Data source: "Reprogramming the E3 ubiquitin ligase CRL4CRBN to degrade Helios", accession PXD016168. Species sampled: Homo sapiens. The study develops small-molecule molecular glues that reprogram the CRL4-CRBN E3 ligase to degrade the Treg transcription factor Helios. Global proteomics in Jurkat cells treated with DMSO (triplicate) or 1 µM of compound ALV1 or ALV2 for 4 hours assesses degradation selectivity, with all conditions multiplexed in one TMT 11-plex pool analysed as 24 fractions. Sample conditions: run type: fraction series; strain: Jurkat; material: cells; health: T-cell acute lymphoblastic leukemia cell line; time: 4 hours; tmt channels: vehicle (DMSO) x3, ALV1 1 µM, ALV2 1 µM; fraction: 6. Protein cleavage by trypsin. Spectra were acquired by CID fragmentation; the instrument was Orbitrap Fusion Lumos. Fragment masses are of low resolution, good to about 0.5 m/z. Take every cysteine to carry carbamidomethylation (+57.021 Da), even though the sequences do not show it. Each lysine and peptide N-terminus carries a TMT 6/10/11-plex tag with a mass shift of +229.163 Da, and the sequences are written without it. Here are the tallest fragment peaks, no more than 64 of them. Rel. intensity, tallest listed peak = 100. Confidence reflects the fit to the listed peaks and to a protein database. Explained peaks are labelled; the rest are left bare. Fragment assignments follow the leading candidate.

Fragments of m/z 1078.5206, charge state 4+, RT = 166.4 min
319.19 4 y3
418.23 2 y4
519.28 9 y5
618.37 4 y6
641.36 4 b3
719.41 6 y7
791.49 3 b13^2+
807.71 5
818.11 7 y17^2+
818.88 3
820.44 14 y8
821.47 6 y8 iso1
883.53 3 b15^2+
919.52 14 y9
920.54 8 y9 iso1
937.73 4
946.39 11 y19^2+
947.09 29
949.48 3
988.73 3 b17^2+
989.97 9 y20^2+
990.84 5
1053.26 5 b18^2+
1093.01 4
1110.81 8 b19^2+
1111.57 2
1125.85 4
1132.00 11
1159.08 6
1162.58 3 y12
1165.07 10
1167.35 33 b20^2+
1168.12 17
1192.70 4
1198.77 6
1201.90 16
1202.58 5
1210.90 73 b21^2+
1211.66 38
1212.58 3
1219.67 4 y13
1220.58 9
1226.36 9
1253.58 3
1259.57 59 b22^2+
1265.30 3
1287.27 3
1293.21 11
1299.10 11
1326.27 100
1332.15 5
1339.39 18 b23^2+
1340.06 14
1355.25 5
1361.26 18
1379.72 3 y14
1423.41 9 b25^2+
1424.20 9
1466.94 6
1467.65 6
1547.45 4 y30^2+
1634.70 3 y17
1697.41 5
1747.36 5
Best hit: TYFPGPPGDGHPEPSPLEDLSPCPASCGSGVVTTVTVSGR (0.98)
Modifications: only the fixed ones; Precursor error: +1.6 ppm; Explained intensity: 45%; Bonds covered: 22 of 39; Organism: Homo sapiens